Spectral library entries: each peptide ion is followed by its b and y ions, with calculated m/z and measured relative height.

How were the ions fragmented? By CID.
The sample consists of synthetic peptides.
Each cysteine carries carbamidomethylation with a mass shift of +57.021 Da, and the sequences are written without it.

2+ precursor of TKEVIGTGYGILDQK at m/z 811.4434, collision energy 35
275.17 94 <y(2)>
359.19 62 <b(3)>
390.20 62 <y(3)>
458.26 125 <b(4)>
503.28 94 <y(4)>
571.34 281 <b(5)>
616.37 31 <y(5)>
628.37 62 <b(6)>
673.39 156 <y(6)>
674.36 31 <b(13)++>
729.41 156 <b(7)>
786.44 62 <b(8)>
836.45 62 <y(7)>
893.47 250 <y(8)>
949.50 94 <b(9)>
994.52 219 <y(9)>
1051.54 999 <y(10)>
1119.60 156 <b(11)>
1164.63 500 <y(11)>
1232.69 125 <b(12)>
1263.69 187 <y(12)>
1347.72 531 <b(13)>
1392.74 187 <y(13)>
1475.77 31 <b(14)>

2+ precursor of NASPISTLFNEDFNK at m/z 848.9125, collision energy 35
261.16 20 <y(2)>
273.12 30 <b(3)>
408.22 40 <y(3)>
483.26 40 <b(5)>
523.25 110 <y(4)>
570.29 20 <b(6)>
652.29 60 <y(5)>
664.33 30 <y(11)++>
671.34 40 <b(7)>
712.86 999 <y(12)++>
756.37 679 <y(13)++>
766.34 270 <y(6)>
784.42 120 <b(8)>
791.89 50 <y(14)++>
913.41 370 <y(7)>
931.49 70 <b(9)>
1026.49 160 <y(8)>
1045.53 30 <b(10)>
1127.54 130 <y(9)>
1174.57 80 <b(11)>
1214.57 240 <y(10)>
1289.60 50 <b(12)>
1327.65 20 <y(11)>
1424.71 589 <y(12)>
1436.67 30 <b(13)>
1511.74 80 <y(13)>
1550.71 30 <b(14)>

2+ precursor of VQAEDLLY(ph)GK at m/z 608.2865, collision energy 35
204.13 20 <y(2)>
228.13 200 <b(2)>
299.17 70 <b(3)>
428.21 50 <b(4)>
447.16 240 <y(3)>
494.72 10 <y(8)++>
543.24 40 <b(5)>
558.75 120 <y(9)++>
560.25 140 <y(4)>
656.33 50 <b(6)>
673.33 80 <y(5)>
769.41 90 <b(7)>
788.36 170 <y(6)>
917.40 130 <y(7)>
988.44 999 <y(8)>
1012.44 70 <b(8)>
1069.46 10 <b(9)>

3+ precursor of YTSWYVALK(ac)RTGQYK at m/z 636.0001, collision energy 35
265.12 130 <b(2)>
376.71 20 <y(6)++>
461.76 30 <y(7)++>
518.30 70 <y(8)++>
538.23 20 <b(4)>
553.82 140 <y(9)++>
596.30 20 <y(5)>
603.35 100 <y(10)++>
684.89 220 <y(11)++>
701.29 20 <b(5)>
777.92 160 <y(12)++>
800.36 10 <b(6)>
821.44 999 <y(13)++>
871.96 300 <y(14)++>

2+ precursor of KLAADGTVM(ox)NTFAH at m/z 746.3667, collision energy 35
227.11 51 <y(2)>
242.19 26 <b(2)>
313.22 128 <b(3)>
374.18 77 <y(3)>
384.26 154 <b(4)>
475.23 77 <y(4)>
497.23 77 <y(9)++>
499.29 589 <b(5)>
554.74 77 <y(10)++>
556.31 51 <b(6)>
559.78 102 <b(11)++>
589.27 154 <y(5)>
590.26 102 <y(11)++>
625.78 230 <y(12)++>
633.31 51 <b(12)++>
657.36 154 <b(7)>
668.83 384 <b(13)++>
682.32 692 <y(13)++>
736.31 640 <y(6)>
756.43 51 <b(8)>
835.38 128 <y(7)>
903.46 102 <b(9)>
936.42 102 <y(8)>
993.45 973 <y(9)>
1017.50 51 <b(10)>
1108.47 333 <y(10)>
1118.55 77 <b(11)>
1179.51 205 <y(11)>
1250.55 230 <y(12)>
1265.62 179 <b(12)>
1336.66 999 <b(13)>
1363.63 128 <y(13)>

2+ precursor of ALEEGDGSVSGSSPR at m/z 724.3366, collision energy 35
272.17 190 <y(2)>
314.17 80 <b(3)>
359.20 250 <y(3)>
443.21 130 <b(4)>
446.24 100 <y(4)>
474.72 20 <y(10)++>
500.24 110 <b(5)>
503.26 410 <y(5)>
567.75 100 <y(12)++>
590.29 999 <y(6)>
615.26 150 <b(6)>
632.28 559 <y(13)++>
672.28 110 <b(7)>
688.82 100 <y(14)++>
689.36 420 <y(7)>
759.32 130 <b(8)>
776.39 310 <y(8)>
833.41 270 <y(9)>
858.38 240 <b(9)>
945.42 120 <b(10)>
948.44 599 <y(10)>
1002.44 30 <b(11)>
1005.46 919 <y(11)>
1089.47 140 <b(12)>
1134.50 450 <y(12)>
1176.50 150 <b(13)>
1263.54 110 <y(13)>

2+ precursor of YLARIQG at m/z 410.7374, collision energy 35
204.10 20 <y(2)>
277.15 400 <b(2)>
317.18 30 <y(3)>
348.19 20 <b(3)>
373.22 410 <b(6)++>
473.28 50 <y(4)>
504.29 40 <b(4)>
544.32 999 <y(5)>
617.38 60 <b(5)>
657.40 50 <y(6)>